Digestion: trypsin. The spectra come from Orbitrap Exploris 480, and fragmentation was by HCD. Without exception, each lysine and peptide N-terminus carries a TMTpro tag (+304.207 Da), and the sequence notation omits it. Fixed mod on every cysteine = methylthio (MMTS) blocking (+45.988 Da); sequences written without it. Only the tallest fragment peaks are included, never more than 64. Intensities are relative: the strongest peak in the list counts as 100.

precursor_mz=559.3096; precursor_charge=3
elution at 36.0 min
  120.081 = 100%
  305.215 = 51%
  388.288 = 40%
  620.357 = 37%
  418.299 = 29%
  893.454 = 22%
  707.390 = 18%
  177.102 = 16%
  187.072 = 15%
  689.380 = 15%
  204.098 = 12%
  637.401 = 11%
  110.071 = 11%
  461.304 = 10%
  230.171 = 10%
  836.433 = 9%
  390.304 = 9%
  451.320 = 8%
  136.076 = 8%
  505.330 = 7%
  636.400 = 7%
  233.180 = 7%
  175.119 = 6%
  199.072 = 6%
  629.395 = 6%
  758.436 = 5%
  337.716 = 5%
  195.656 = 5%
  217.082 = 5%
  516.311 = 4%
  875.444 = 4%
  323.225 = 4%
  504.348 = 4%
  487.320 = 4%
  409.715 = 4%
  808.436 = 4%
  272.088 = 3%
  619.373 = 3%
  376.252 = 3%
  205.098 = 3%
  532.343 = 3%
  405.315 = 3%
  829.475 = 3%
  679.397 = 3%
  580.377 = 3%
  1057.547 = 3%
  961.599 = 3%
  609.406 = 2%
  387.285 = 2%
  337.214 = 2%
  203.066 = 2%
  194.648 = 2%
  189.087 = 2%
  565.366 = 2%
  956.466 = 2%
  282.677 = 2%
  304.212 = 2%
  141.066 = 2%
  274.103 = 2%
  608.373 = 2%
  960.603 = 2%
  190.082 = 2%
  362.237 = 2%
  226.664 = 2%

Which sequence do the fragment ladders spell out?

Precursor (3+) at m/z 559.3096: neutral mass 1674.907 Da.

b-ion series, N-terminus onward, starting at 1.007 (a proton):
b1 418.299: +417.292 = L/I with the terminal +304.21
b2 505.330: +87.031 = S
b3 620.357: +115.027 = D
b4 707.390: +87.033 = S
b5 836.433: +129.043 = E
b6 893.454: +57.021 = G
How far from the last b ion to MH+ minus water? 764.45 = a gap that this step does not resolve

These steps get as far as LSDSEG[764.45 Da], leaving the gaps open. Leu and Ile weigh the same, so both are written L.

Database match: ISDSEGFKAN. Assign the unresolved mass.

764.45 Da is FK(tmtpro)AN, whose residues add up to 764.451.
Calculated mass 1674.907 Da; observed 1674.907 Da.

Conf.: 0.99
Assignments: immonium F at 120.081 | whole tag at 305.215 | b3 at 620.357 | b1 at 418.299 | b6 at 893.454 | b4 at 707.390 | int GF-CO at 177.102 | y2-NH3 at 187.072 | b4-H2O at 689.380 | y2 at 204.098 | int GFK at 637.401 | b5 at 836.433 | a1 at 390.304 | b2 at 505.330 | y3 at 636.400 | int SE-H2O at 199.072 | int SE at 217.082 | b6-H2O at 875.444 | int KA at 504.348 | b2-H2O at 487.320 | a5 at 808.436 | y3-NH3 at 619.373 | int GF at 205.098 | a4 at 679.397 | int FK at 580.377 | int SD at 203.066 | int SE-CO at 189.087 | int SEG at 274.103